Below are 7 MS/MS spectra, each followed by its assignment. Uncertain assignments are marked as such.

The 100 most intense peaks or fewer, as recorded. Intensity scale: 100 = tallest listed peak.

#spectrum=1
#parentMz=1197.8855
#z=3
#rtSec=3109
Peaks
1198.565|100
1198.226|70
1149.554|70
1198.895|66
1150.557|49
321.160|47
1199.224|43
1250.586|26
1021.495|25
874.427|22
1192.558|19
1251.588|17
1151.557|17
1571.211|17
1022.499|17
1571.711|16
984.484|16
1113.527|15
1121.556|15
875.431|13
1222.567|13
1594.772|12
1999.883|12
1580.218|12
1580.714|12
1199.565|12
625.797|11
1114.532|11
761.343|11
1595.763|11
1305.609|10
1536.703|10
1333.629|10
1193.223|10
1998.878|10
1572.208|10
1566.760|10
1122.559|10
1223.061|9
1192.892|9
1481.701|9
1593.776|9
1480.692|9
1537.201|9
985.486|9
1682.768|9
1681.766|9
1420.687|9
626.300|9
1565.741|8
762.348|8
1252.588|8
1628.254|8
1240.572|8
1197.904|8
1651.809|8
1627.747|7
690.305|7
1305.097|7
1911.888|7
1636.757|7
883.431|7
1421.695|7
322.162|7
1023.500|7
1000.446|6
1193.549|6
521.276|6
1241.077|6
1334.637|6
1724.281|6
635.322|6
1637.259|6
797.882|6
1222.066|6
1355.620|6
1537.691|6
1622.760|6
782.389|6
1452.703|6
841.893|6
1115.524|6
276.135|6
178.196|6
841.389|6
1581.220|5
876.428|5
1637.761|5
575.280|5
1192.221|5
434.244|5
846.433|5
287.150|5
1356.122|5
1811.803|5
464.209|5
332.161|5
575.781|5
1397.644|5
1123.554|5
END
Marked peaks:
  797.882 y13++
  1681.766 y14+
  841.389 y14++
  1998.878 y17+
  1222.066 y21++
  464.209 b3+
  690.305 b5+
  761.343 b6+
  874.427 b7+
  1021.495 b8+
  1149.554 b9+
  575.280 b9++
  1333.629 b11+
  1480.692 b12+
  1593.776 b13+
  287.150 b2-NH3+
  846.433 a7+
  1121.556 a9+
  1452.703 a12+
  1192.221 prec-NH3+++
  332.161 int(PSF)
  575.781 b9++ isotope
  762.348 b6+ isotope
  841.893 y14++ isotope
  875.431 b7+ isotope
  876.428 b7+ 2nd isotope
  1022.499 b8+ isotope
  1023.500 b8+ 2nd isotope
  1122.559 a9+ isotope
  1123.554 a9+ 2nd isotope
  1150.557 b9+ isotope
  1151.557 b9+ 2nd isotope
  1192.558 prec-NH3+++ isotope
  1192.892 prec-NH3+++ 2nd isotope
  1193.223 prec-NH3+++ 3rd isotope
  1222.567 y21++ isotope
  1223.061 y21++ 2nd isotope
  1334.637 b11+ isotope
  1481.701 b12+ isotope
  1594.772 b13+ isotope
  1595.763 b13+ 2nd isotope
  1682.768 y14+ isotope
  1999.883 y17+ isotope
Peptide: FRC[Carbamidomethyl]PEALFQPSFLGMESC[Carbamidomethyl]GIH[Carbamidomethyl]ETTFNSIMK [long shot, 15%]; alternatively FRC[Carbamidomethyl]PEALFQPSFLGMESC[Carbamidomethyl]GIHETTFNSIM[Carbamidomethyl]K [long shot, 10%]; alternatively FRC[Carbamidomethyl]PEALFQPSFLGMESC[Carbamidomethyl]GIHE[Carbamidomethyl]TTFNSIMK [long shot, 10%]
Measured neutral mass: 3590.635 Da

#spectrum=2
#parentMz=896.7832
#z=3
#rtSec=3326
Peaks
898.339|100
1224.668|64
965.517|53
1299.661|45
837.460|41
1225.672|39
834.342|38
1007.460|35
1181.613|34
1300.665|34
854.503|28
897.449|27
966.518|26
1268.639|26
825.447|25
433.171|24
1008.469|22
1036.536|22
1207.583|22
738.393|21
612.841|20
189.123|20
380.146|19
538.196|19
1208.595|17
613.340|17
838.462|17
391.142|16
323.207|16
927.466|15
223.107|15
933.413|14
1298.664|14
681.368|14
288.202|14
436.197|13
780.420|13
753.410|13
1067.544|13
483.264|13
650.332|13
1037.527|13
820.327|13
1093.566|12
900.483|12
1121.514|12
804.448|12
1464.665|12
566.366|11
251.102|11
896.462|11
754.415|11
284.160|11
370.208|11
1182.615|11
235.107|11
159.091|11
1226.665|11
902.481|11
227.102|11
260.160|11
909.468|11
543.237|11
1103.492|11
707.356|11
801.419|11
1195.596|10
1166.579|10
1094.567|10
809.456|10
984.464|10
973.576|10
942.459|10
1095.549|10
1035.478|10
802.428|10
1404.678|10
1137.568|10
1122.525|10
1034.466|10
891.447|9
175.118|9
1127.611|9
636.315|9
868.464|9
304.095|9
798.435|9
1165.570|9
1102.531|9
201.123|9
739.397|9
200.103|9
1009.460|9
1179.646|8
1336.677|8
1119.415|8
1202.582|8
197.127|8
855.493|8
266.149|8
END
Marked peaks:
  189.123 y2+
  260.160 y3+
  902.481 y10+
  1127.611 y12+
  1224.668 y13+
  612.841 y13++
  235.107 b2+
  538.196 b4+
  820.327 b8+
  933.413 b9+
  1034.466 b10+
  1464.665 b14+
  370.208 y4-H2O+
  1336.677 y14-NH3+
  1067.544 y23-NH3++
  391.142 b3-H2O+
  1103.492 b11-H2O+
  323.207 int(PPK)
  613.340 y13++ isotope
  1225.672 y13+ isotope
  1226.665 y13+ 2nd isotope
Peptide: FSC[Propionamide]EPAGGLTSLTEPPKGPGFGVQAGL [very likely, 90%]
Modifications: propionamide on C3
Formula: C120H186N30O38S
Precursor mass error: +0.5 ppm
Source protein: NADH dehydrogenase [ubiquinone] flavoprotein 2, mitochondrial (NDUFV2, P19404)
Measured neutral mass: 2687.328 Da

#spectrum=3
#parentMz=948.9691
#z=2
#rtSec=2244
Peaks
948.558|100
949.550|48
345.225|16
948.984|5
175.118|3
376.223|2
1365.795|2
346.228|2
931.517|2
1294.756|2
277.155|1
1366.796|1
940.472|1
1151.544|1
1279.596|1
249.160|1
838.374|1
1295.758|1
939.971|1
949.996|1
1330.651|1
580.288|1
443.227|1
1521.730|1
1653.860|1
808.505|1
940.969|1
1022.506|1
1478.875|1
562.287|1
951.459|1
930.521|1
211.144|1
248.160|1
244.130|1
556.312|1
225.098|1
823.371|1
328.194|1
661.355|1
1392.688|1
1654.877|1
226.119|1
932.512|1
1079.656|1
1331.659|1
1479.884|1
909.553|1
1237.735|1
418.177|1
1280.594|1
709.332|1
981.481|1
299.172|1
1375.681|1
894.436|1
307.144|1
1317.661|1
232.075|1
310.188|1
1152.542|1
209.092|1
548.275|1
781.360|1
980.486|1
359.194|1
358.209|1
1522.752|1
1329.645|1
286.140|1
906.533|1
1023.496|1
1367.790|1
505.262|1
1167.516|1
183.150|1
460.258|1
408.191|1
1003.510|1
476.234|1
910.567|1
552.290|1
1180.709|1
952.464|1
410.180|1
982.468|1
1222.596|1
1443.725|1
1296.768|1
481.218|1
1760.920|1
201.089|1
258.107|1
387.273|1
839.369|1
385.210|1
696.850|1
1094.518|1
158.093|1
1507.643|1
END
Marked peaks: none
Peptide: unknown
Measured neutral mass: 1895.924 Da

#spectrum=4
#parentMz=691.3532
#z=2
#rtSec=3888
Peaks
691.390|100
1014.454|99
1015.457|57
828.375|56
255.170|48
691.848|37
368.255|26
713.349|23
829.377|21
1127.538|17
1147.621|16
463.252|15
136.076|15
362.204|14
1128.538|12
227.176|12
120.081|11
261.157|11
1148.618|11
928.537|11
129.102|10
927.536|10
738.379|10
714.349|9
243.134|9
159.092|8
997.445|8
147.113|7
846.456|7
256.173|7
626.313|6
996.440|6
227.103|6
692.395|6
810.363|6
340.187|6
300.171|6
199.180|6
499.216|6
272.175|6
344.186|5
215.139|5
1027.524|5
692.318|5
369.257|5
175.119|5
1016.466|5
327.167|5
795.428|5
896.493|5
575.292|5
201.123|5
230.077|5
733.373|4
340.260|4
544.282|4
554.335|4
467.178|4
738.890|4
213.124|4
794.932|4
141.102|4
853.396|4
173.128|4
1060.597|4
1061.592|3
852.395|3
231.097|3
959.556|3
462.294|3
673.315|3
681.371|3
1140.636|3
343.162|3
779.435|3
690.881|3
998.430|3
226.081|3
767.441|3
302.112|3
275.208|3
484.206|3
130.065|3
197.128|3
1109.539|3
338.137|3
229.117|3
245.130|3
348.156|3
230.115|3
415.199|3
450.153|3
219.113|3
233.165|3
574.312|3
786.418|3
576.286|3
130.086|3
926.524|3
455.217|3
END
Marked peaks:
  147.113 y1+
  261.157 y2+
  362.204 y3+
  463.252 y4+
  626.313 y5+
  713.349 y6+
  828.375 y7+
  1014.454 y8+
  1127.538 y9+
  255.170 b2+
  368.255 b3+
  554.335 b4+
  129.102 y1-H2O+
  130.086 y1-NH3+
  810.363 y7-H2O+
  996.440 y8-H2O+
  499.216 y8-NH3++
  738.379 b6-H2O+
  227.176 a2+
  340.260 a3+
  272.175 int(IW-CO)
  300.171 int(IW)
  302.112 int(WD)
  415.199 int(IWD)
  467.178 int(DSYT)
  136.076 immonium Y
  159.092 immonium W
  256.173 b2+ isotope
  369.257 b3+ isotope
  714.349 y6+ isotope
  829.377 y7+ isotope
  1015.457 y8+ isotope
  1016.466 y8+ 2nd isotope
  1128.538 y9+ isotope
Peptide: [Formyl]-LIIWDSYTTNK [very likely, 85%]
Modifications: formylation on the N-terminus
Formula: C64H96N14O20
Precursor mass error: -0.5 ppm
Measured neutral mass: 1380.692 Da

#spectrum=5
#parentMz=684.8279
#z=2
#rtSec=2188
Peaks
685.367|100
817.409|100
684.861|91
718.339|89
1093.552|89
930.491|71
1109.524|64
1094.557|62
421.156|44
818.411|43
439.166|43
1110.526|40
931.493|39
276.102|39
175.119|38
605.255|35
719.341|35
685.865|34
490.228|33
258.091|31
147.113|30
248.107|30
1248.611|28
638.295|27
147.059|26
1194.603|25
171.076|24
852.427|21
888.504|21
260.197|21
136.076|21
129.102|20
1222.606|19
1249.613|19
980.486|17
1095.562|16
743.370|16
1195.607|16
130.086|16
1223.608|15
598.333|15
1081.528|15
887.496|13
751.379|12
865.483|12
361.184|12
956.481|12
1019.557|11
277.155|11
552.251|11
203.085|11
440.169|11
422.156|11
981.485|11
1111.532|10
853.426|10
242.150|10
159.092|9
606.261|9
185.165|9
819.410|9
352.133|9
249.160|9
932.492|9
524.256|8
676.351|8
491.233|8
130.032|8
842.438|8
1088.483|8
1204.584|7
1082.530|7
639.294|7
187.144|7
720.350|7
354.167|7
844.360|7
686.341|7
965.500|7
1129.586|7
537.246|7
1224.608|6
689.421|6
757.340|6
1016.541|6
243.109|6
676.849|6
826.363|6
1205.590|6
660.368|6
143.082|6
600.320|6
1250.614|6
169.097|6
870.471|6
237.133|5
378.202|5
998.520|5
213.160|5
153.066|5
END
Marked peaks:
  175.119 y1+
  361.184 y3+
  490.228 y4+
  605.255 y5+
  718.339 y6+
  817.409 y7+
  930.491 y8+
  1093.552 y9+
  1194.603 y10+
  276.102 b2+
  439.166 b3+
  552.251 b4+
  258.091 b2-H2O+
  421.156 b3-H2O+
  147.059 a1+
  248.107 a2+
  524.256 a4+
  185.165 int(LV-CO)
  213.160 int(LV)
  249.160 int(YL-CO)
  277.155 int(YL)
  378.202 int(TYL)
  136.076 immonium Y
  422.156 b3-H2O+ isotope
  440.169 b3+ isotope
  491.233 y4+ isotope
  606.261 y5+ isotope
  719.341 y6+ isotope
  720.350 y6+ 2nd isotope
  818.411 y7+ isotope
  819.410 y7+ 2nd isotope
  931.493 y8+ isotope
  932.492 y8+ 2nd isotope
  1094.557 y9+ isotope
  1095.562 y9+ 2nd isotope
  1195.607 y10+ isotope
Peptide: C[Propionamide]TYLVLDEADR [very likely, 90%]
Modifications: propionamide on C1
Formula: C58H93N15O21S
Precursor mass error: +1.6 ppm
Source protein: Probable ATP-dependent RNA helicase DDX17 (DDX17, Q92841)
Measured neutral mass: 1367.641 Da

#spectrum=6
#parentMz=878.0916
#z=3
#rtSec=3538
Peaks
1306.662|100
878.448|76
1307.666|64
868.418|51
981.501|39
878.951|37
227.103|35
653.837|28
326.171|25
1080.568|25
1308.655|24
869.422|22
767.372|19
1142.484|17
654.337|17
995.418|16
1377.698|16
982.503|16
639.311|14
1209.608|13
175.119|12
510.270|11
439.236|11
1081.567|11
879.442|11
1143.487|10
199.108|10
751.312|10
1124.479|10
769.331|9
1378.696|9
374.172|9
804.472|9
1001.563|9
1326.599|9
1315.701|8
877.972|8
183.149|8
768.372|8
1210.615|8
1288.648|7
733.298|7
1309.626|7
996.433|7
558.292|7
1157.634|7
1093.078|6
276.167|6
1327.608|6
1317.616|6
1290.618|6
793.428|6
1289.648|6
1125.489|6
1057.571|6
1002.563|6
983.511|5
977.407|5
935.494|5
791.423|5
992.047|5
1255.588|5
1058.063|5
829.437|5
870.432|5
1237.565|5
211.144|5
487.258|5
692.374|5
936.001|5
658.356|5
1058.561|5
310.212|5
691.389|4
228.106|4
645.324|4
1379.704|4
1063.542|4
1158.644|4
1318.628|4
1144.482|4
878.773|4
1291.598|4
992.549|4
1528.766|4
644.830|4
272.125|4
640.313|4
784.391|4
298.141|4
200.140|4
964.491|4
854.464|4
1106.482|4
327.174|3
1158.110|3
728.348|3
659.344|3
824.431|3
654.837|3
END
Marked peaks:
  175.119 y1+
  276.167 y2+
  439.236 y3+
  510.270 y4+
  639.311 y5+
  767.372 y6+
  868.418 y7+
  981.501 y8+
  1080.568 y9+
  1209.608 y10+
  1306.662 y11+
  653.837 y11++
  1377.698 y12+
  769.331 b7+
  995.418 b9+
  1142.484 b10+
  1255.588 b11+
  1326.599 b12+
  964.491 y8-NH3+
  1063.542 y9-NH3+
  1288.648 y11-H2O+
  644.830 y11-H2O++
  645.324 y11-NH3++
  272.125 b3-H2O+
  751.312 b7-H2O+
  977.407 b9-H2O+
  1124.479 b10-H2O+
  1237.565 b11-H2O+
  199.108 int(TP)
  227.103 int(PE)
  298.141 int(APE)
  326.171 int(PEV)
  374.172 int(PEF)
  487.258 int(PEFL)
  558.292 int(PEFLA)
  228.106 int(PE) isotope
  327.174 int(PEV) isotope
  640.313 y5+ isotope
  654.337 y11++ isotope
  654.837 y11++ 2nd isotope
  768.372 y6+ isotope
  869.422 y7+ isotope
  870.432 y7+ 2nd isotope
  982.503 y8+ isotope
  983.511 y8+ 2nd isotope
  1081.567 y9+ isotope
  1125.489 b10-H2O+ isotope
  1143.487 b10+ isotope
  1144.482 b10+ 2nd isotope
  1210.615 y10+ isotope
  1289.648 y11-H2O+ isotope
  1307.666 y11+ isotope
  1327.608 b12+ isotope
  1378.696 y12+ isotope
  1379.704 y12+ 2nd isotope
Peptide: TSTFC[Propionamide]GTPEFLAPEVLTQEAYTR [likely, 70%]
Measured neutral mass: 2631.253 Da

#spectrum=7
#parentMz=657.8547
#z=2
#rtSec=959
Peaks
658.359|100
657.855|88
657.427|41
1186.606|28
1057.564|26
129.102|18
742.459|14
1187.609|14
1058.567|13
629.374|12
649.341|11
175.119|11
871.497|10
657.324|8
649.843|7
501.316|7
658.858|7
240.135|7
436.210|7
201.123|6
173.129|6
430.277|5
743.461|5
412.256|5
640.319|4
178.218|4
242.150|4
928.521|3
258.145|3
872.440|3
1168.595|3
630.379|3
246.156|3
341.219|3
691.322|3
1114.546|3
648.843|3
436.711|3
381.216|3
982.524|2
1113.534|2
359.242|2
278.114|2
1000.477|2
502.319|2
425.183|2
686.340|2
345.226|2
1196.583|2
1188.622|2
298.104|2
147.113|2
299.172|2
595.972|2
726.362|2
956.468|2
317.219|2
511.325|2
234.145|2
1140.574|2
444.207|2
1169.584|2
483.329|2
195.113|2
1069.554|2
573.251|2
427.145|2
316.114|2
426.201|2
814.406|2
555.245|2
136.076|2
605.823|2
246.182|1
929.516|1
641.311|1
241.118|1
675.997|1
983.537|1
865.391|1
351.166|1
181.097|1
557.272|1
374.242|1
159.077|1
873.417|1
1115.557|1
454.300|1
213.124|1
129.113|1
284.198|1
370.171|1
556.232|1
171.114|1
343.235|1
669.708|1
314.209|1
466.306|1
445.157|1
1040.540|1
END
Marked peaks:
  175.119 y1+
  246.156 y2+
  359.242 y3+
  430.277 y4+
  501.316 y5+
  629.374 y6+
  742.459 y7+
  871.497 y8+
  1057.564 y9+
  1186.606 y10+
  258.145 b2+
  444.207 b3+
  573.251 b4+
  686.340 b5+
  956.468 b8+
  1069.554 b9+
  1040.540 y9-NH3+
  1168.595 y10-H2O+
  240.135 b2-H2O+
  241.118 b2-NH3+
  426.201 b3-H2O+
  555.245 b4-H2O+
  648.843 prec-H2O++
  649.341 prec-NH3++
  657.855 prec++
  242.150 int(LQ)
  298.104 int(EE[Carbamidomethyl]-H2O)
  316.114 int(EE[Carbamidomethyl])
  427.145 int(EE[Carbamidomethyl]E-H2O)
  445.157 int(EE[Carbamidomethyl]E)
  129.113 immonium R
  502.319 y5+ isotope
  630.379 y6+ isotope
  649.843 prec-NH3++ isotope
  658.359 prec++ isotope
  658.858 prec++ 2nd isotope
  743.461 y7+ isotope
  1058.567 y9+ isotope
  1187.609 y10+ isotope
  1188.622 y10+ 2nd isotope
Peptide: KEE[Carbamidomethyl]ELQAALAR [likely, 70%]
Measured neutral mass: 1313.695 Da

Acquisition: The sample was prepared from Homo sapiens. Conditions of this sample: strain: HEK-293T; material: cells; genotype: Flag empty vector; treatment: anti-Flag immunoprecipitation; time: 48 h after transfection; extract: Flag M2-agarose pull-down, SDS-PAGE. Proteolysis was carried out with trypsin. Spectra from Orbitrap Fusion Lumos, fragmentation method HCD.